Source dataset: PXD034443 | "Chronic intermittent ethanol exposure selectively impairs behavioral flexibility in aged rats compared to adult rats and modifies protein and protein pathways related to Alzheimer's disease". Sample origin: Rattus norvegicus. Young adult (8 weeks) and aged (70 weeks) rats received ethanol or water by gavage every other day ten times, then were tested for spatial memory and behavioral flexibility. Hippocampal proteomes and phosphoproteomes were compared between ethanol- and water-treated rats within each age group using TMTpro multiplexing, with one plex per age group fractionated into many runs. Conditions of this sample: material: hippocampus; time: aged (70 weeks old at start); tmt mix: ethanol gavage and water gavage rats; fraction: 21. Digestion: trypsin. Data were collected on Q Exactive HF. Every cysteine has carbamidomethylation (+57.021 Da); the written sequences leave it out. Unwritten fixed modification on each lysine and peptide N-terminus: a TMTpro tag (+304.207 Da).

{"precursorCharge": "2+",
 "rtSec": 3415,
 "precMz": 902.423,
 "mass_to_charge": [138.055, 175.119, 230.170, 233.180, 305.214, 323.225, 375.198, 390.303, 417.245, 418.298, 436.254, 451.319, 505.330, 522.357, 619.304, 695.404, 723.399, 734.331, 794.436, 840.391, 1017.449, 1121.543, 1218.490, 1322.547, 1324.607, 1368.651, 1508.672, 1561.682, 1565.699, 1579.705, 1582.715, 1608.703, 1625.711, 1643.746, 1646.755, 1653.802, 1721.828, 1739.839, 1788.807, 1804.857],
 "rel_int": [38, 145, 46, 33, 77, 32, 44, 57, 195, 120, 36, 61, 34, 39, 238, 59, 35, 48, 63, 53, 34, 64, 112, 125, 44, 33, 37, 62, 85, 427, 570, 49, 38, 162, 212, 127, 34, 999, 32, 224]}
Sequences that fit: {"ISW(diox)AM(ox)EDSDLER": "90%"}
Modified residues: dioxidation on W3 and oxidation on M5
Elemental formula: C69[13C]7H119N17[15N]2O29S
Explained intensity: 26%
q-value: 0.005
Peak labels:
175.119  y1
305.214  cleaved tag
390.303  a1
417.245  y3
418.298  b1
505.330  b2
619.304  y5
695.404  a3
723.399  b3
734.331  y6
794.436  b4
1017.449  y9-CH4SO
1121.543  b7-CH4SO
1322.547  y11-CH4SO